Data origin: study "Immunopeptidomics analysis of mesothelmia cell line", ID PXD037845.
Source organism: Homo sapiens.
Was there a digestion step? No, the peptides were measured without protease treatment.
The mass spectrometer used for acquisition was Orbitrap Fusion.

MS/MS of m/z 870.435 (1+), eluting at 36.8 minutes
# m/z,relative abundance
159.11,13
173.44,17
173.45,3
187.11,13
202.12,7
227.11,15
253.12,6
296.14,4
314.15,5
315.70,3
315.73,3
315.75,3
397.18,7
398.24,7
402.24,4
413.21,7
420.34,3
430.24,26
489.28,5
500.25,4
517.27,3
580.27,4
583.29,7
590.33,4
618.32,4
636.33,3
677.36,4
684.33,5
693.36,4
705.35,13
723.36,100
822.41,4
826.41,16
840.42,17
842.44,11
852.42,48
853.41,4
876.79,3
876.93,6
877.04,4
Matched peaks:
253.12 → y2+ +SF
684.33 → y6+
187.11 → b2+ +SV
430.24 → b4+ +SR
517.27 → b5+ +S
618.32 → b6+ +T
705.35 → b7+ +S
580.27 → y5-NH3+
413.21 → b4-NH3+
500.25 → b5-NH3+
159.11 → a2+
402.24 → a4+
489.28 → a5+
590.33 → a6+
677.36 → a7+
852.42 → prec-H2O+
853.41 → prec-NH3+
Peptide call: SVSRSTSF
Chance of being right: 99%
Mods: none | Formula: C36H59N11O14 | Theoretical neutral mass: 869.4243 Da | Intensity explained: 40% | From protein: Keratin, type I cytoskeletal 18 (KRT18, P05783) | Position in protein: 47-54 | Precursor neutral mass: 869.428 Da | Order taken from the database: S1-V2, S3-R4